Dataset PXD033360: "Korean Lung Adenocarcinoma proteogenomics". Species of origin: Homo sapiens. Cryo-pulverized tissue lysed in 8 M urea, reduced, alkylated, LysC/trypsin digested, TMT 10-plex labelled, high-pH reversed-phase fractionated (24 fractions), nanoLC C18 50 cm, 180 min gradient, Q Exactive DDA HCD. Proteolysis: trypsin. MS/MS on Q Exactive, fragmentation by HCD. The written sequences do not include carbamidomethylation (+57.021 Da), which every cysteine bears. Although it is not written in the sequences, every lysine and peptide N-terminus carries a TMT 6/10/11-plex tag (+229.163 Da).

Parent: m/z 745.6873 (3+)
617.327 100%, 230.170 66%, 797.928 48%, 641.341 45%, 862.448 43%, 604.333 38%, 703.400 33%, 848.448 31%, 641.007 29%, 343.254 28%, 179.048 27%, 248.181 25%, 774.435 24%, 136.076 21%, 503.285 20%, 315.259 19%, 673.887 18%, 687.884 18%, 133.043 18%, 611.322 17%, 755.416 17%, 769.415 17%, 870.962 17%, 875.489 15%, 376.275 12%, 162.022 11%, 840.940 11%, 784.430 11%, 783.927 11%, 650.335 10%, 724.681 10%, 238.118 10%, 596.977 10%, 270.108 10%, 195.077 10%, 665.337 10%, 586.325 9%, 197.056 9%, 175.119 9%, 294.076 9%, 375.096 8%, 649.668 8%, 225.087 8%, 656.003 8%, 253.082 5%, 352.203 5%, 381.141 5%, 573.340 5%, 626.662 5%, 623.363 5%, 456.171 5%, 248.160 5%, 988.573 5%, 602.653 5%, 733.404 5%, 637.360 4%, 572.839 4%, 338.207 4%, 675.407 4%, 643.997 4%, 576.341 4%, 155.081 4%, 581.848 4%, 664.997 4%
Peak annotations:
mz,ion
179.048,y1 +C
294.076,y2 +D
343.254,b1 +L
503.285,b2 +C
604.333,b3 +T
703.400,b4 +V
774.435,b5 +A
875.489,b6 +T
988.573,b7 +L
572.839,b8^2 +R
637.360,b9^2 +E
687.884,b10^2 +T
769.415,b11^2 +Y
797.928,b12^2 +G
862.448,b13^2 +E
586.325,b3-H2O
315.259,a1
576.341,a3
675.407,a4
133.043,imm. C(cam)
136.076,imm. Y
230.170,whole tag
573.340,b8^2 iso1
Proposed peptide: LCTVATLRETYGEM[+15.9949]ADC
Chance of being right: 90%
PTMs: oxidation on M14
Elemental formula: C89[13C]4H152N23[15N]O33S3
Error: +8.1 ppm
Neutral mass: 2234.040 Da
Order taken from the database: M14-A15